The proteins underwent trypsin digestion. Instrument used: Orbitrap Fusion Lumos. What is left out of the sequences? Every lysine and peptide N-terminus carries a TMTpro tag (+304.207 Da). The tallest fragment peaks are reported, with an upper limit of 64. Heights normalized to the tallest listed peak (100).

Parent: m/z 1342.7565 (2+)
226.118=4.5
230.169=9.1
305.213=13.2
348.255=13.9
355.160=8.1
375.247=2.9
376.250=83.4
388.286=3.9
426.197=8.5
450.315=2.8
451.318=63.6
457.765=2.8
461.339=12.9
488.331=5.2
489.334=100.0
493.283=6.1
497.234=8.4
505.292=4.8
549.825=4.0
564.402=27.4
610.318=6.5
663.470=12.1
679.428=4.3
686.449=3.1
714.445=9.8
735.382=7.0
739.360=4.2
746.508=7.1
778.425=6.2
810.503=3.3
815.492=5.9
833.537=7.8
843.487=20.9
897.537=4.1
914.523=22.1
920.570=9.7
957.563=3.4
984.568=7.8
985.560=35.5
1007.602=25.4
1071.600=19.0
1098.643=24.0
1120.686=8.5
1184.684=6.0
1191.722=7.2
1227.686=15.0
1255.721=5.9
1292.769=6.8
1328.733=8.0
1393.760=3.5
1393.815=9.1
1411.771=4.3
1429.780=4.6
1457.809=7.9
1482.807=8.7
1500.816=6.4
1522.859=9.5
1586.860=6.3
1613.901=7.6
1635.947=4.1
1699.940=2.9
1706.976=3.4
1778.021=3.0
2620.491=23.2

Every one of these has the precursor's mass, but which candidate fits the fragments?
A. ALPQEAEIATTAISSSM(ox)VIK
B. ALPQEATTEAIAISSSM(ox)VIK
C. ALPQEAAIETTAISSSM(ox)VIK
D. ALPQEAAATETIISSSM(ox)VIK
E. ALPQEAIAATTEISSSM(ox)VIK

C; ALPQEAAIETTAISSSM(ox)VIK. Matching b and y ions: 20 for A, 17 for B, 24 for C, 17 for D and 17 for E.

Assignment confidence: confident, 99%
Fragment ions: int. PQ = 226.118, whole tag = 305.213, a(1) = 348.255, int. PQE = 355.160, b(1) = 376.250, int. PQEA = 426.197, y(1) = 451.318, a(2) = 461.339, b(2) = 489.334, int. PQEAA = 497.234, y(2) = 564.402, int. PQEAAI = 610.318, y(3) = 663.470, a(4) = 686.449, b(4) = 714.445, y(4)-CH4SO = 746.508, y(4) = 810.503, a(5) = 815.492, y(5)-CH4SO = 833.537, b(5) = 843.487, y(5) = 897.537, b(6) = 914.523, y(6)-CH4SO = 920.570, a(7) = 957.563, y(6) = 984.568, b(7) = 985.560, y(7)-CH4SO = 1007.602, y(7) = 1071.600, b(8) = 1098.643, y(8)-CH4SO = 1120.686, y(8) = 1184.684, y(9)-CH4SO = 1191.722, b(9) = 1227.686, y(9) = 1255.721, y(10)-CH4SO = 1292.769, b(10) = 1328.733, y(11)-CH4SO = 1393.815, b(11)-H2O = 1411.771, b(11) = 1429.780, y(11) = 1457.809, b(12)-H2O = 1482.807, b(12) = 1500.816, y(12)-CH4SO = 1522.859, y(12) = 1586.860, b(13) = 1613.901, y(13)-CH4SO = 1635.947, y(13) = 1699.940, y(14)-CH4SO = 1706.976, y(15)-CH4SO = 1778.021